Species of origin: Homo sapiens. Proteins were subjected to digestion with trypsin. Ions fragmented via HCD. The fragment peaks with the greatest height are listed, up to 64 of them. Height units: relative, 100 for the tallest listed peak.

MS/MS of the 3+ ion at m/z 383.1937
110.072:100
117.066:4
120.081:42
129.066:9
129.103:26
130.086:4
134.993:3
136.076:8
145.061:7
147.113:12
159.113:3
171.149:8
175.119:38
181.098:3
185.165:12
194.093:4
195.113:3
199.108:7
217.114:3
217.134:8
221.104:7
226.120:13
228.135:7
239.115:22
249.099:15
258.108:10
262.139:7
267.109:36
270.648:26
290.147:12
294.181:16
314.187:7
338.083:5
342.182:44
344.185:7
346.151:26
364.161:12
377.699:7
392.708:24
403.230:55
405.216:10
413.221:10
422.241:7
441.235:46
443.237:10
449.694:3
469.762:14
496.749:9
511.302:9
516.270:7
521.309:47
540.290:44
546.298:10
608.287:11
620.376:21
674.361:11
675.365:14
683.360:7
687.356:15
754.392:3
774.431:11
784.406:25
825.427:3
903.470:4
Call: HEPPFHLDR
Match probability: 99%
Elemental formula: C52H74N16O14 | Monoisotopic mass: 1146.5570 Da | Share of listed intensity explained: 61% | Cleavages seen: 7 of 8 | Protein: Epithelial sodium channel subunit delta (SCNN1D, P51172) | Order taken from the database: H1-E2
Ions assigned: 110.072 immonium H | 120.081 immonium F | 175.119 y1 | 195.113 PP internal | 239.115 a2 | 249.099 b2-H2O | 267.109 b2 | 270.648 y4^2 | 290.147 y2 | 342.182 PPF internal | 344.185 y5^2 | 346.151 b3-H2O | 364.161 b3 | 392.708 y6^2 | 403.230 y3 | 441.235 y7^2 | 496.749 y8-H2O^2 | 540.290 y4 | 608.287 b5 | 687.356 y5 | 784.406 y6